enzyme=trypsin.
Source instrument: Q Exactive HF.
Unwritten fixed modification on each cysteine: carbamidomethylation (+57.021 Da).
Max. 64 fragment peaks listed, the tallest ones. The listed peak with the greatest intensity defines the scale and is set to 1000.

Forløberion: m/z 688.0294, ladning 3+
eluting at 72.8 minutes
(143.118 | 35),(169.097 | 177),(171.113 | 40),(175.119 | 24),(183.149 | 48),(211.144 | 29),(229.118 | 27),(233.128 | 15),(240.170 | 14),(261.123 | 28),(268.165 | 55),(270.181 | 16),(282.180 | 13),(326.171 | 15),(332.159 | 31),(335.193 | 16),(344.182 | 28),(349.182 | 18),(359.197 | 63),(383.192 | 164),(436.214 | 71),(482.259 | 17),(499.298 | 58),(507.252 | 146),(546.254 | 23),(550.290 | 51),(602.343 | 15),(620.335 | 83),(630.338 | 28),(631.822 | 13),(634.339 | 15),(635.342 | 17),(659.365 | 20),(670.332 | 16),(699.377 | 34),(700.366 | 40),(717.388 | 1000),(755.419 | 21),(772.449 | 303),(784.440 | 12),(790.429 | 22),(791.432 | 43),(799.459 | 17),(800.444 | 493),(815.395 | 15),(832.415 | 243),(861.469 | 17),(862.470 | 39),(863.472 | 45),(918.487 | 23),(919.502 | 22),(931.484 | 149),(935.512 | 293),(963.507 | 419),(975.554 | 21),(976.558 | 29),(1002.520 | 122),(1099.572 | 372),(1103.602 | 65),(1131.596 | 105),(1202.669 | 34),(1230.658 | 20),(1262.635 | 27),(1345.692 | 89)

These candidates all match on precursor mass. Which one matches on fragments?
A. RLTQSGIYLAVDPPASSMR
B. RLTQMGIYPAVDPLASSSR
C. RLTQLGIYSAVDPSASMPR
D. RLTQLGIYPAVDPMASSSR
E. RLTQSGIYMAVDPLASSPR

Answer: B

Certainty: 99%
Assignments:
  169.097 internal PA
  175.119 y1
  183.149 internal PL-CO
  211.144 internal PL
  233.128 internal YP-CO
  261.123 internal YP
  268.165 internal PAV
  282.180 internal PLA
  326.171 internal DPL
  332.159 y3-NH3
  344.182 b6++
  349.182 y3
  359.197 y7++
  383.192 internal PAVD
  436.214 y4
  482.259 b8++
  499.298 b4
  507.252 y5
  550.290 y11++
  602.343 a5
  620.335 y6
  630.338 b5
  631.822 y12++
  670.332 b6-NH3
  699.377 y7-H2O
  700.366 y7-NH3
  717.388 y7
  772.449 a7
  800.444 b7
  815.395 y8-NH3
  832.415 y8
  931.484 y9
  935.512 a8
  963.507 b8
  1002.520 y10
  1099.572 y11
  1103.602 a10
  1131.596 b10
  1202.669 a11
  1230.658 b11
  1262.635 y12
  1345.692 b12
Probably mixed in: AVVELAGVADITSK [z=2] - b2 171.113, b3 270.181, y3 335.193, y6 634.339, y8 790.429, y9 861.469